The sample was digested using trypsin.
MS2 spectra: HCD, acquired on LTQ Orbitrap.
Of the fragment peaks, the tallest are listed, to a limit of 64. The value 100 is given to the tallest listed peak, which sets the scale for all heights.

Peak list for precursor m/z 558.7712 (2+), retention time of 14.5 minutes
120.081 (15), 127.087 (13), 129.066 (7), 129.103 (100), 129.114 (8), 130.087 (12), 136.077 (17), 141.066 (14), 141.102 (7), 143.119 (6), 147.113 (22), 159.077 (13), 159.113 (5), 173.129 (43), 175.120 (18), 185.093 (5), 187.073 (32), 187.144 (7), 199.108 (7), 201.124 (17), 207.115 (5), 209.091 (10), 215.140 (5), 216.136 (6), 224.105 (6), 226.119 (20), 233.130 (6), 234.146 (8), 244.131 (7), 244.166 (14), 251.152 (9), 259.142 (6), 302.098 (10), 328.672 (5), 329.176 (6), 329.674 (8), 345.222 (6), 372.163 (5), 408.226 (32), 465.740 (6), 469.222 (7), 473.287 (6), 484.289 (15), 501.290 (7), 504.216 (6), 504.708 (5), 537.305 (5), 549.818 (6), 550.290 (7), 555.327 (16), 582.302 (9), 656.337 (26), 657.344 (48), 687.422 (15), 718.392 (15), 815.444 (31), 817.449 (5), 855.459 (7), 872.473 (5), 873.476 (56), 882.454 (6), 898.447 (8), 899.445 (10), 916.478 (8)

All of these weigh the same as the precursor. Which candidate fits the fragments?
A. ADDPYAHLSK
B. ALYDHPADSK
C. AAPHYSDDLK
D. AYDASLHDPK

ADDPYAHLSK, option A.

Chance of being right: 99%
What each peak is: y1-H2O+ 129.103; y1-NH3+ 130.087; Y immonium 136.077; y1+ 147.113; a2+ 159.077; b2+ 187.073; y2-H2O+ 216.136; y2+ 234.146; b3+ 302.098; y7++ 408.226; y8++ 465.740; int(PYAH) 469.222; y4+ 484.289; y5+ 555.327; int(PYAHL) 582.302; y6+ 718.392; y7+ 815.444